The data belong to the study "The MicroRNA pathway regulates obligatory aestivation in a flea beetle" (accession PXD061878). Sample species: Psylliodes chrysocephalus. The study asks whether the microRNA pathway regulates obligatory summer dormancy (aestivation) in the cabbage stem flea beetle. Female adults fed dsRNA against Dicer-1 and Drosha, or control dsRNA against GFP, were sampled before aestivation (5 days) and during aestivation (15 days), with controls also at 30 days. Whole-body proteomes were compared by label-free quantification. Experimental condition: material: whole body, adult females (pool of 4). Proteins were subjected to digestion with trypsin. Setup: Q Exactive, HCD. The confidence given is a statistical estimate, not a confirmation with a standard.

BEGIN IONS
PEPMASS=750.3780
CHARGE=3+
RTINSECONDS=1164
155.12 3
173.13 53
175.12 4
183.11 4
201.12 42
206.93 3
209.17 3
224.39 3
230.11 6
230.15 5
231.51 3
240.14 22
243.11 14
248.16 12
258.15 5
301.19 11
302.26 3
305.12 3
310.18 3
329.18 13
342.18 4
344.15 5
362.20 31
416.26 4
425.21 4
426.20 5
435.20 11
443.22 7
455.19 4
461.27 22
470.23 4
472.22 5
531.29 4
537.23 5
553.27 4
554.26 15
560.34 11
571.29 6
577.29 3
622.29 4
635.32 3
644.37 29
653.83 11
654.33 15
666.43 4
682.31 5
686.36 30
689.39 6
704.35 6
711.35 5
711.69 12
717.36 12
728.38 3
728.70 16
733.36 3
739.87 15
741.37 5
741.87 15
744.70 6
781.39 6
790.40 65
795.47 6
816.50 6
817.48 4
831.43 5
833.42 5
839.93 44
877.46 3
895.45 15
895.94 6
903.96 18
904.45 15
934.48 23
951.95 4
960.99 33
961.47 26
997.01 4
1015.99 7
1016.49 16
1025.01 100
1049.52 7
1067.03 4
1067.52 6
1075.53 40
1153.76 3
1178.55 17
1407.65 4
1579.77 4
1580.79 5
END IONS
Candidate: VTGANQVTATKEDGSTEVVNTK
Assignment confidence: 0.99
Mods: none | Bond coverage: 19 of 21 | Species: Psylliodes chrysocephalus
Ions assigned: a2 = 173.13 | b2-H2O = 183.11 | b2 = 201.12 | int TGA = 230.11 | a3 = 230.15 | b3-H2O = 240.14 | int NQ = 243.11 | y2 = 248.16 | b3 = 258.15 | a4 = 301.19 | b4 = 329.18 | int NQV = 342.18 | int TGAN = 344.15 | y3 = 362.20 | b5-H2O = 425.21 | b5-NH3 = 426.20 | b5 = 443.22 | y4 = 461.27 | b6-H2O = 553.27 | b6-NH3 = 554.26 | y5 = 560.34 | b6 = 571.29 | y12 2+ = 653.83 | y12 2+ iso1 = 654.33 | y6 = 689.39 | y13 2+ = 704.35 | y21 3+ = 717.36 | y14 2+ = 739.87 | parent-NH3 3+ = 744.70 | y15-H2O 2+ = 781.39 | y15 2+ = 790.40 | y16-NH3 2+ = 831.43 | y16 2+ = 839.93 | y8 = 877.46 | y17-NH3 2+ = 895.45 | y17 2+ = 903.96 | y9 = 934.48 | y18 2+ = 960.99 | y20-H2O 2+ = 1015.99 | y20-NH3 2+ = 1016.49 | y20 2+ = 1025.01 | y10 = 1049.52 | y21-NH3 2+ = 1067.03 | y21-NH3 2+ iso1 = 1067.52 | y21 2+ = 1075.53 | y11 = 1178.55 | y15 = 1579.77